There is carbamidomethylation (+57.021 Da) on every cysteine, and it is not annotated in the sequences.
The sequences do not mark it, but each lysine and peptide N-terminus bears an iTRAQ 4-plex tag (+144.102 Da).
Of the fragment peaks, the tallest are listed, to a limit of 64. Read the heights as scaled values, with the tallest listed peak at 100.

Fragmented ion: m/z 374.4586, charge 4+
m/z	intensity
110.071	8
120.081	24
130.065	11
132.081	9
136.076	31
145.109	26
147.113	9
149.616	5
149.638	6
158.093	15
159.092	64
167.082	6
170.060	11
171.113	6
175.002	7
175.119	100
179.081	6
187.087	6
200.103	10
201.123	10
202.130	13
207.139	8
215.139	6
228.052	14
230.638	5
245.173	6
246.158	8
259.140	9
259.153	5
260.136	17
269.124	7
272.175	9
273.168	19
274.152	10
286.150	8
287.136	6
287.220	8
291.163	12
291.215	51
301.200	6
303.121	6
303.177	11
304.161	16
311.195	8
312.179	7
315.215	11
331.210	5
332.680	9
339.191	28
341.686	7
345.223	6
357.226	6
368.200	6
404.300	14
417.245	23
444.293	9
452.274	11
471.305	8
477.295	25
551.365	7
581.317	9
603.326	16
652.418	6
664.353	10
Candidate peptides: {"GHLETPIWIER": "firm, 99%"}
Mods: only the fixed ones; Calculated monoisotopic mass: 1493.8112 Da; Explained intensity: 45%; Cleavages seen: 9 of 10; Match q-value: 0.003; Protein: Neutral alpha-glucosidase AB (Ganab, Q8BHN3); Species: Mus musculus; Measured neutral mass: 1493.805 Da; Residues the ladder does not order: P6-I7
Peak annotations: 110.07 = imm H; 145.11 = cleaved tag; 158.09 = y1-NH3; 159.09 = imm W; 175.12 = y1; 202.13 = b1; 286.15 = y2-H2O; 287.14 = y2-NH3; 291.16 = b4^2; 304.16 = y2; 311.20 = a2; 332.68 = b5-H2O^2; 339.19 = b2; 341.69 = b5^2; 417.25 = y3; 452.27 = b3; 581.32 = b4; 603.33 = y4; 664.35 = b5-H2O

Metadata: Taxonomy: Mus musculus. Sample conditions: material: sperm; itraq mix: Cmtm4 knockout and wild type. The digest was prepared with trypsin. Instrument = Q Exactive.